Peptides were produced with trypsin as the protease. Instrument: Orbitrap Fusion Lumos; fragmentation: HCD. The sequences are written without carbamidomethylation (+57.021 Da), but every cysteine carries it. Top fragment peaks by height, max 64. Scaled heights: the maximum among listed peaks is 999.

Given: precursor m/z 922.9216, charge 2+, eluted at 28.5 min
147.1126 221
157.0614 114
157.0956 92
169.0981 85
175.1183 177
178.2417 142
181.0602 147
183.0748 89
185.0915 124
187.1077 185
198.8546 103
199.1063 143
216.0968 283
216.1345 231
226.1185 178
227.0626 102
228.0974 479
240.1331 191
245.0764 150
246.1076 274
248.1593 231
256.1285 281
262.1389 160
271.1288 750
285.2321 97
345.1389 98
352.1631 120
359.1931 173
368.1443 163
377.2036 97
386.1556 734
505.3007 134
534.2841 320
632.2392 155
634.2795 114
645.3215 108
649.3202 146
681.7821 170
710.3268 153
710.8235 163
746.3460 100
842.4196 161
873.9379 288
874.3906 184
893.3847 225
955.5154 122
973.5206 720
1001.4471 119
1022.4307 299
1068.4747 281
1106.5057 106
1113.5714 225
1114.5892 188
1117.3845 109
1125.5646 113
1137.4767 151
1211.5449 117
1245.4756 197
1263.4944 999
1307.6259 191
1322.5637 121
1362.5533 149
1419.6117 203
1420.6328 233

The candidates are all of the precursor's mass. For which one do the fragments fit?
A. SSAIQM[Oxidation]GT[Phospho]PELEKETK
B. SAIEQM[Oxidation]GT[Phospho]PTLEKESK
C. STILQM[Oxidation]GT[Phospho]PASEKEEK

Final answer: A, SSAIQM[Oxidation]GT[Phospho]PELEKETK. The number of matched b and y ions is 9 for A, 1 for B and 1 for C.

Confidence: very high
Assignments: 973.5206 (y8), 228.0974 (b3-H2O), 873.9379 (prec-H3PO4²⁺), 246.1076 (b3), 248.1593 (y2), 1113.5714 (y10-H3PO4), 147.1126 (y1), 359.1931 (b4), 505.3007 (y4), 955.5154 (y8-H2O), 1211.5449 (y10), 634.2795 (b6), 157.0614 (b2-H2O), 377.2036 (y3)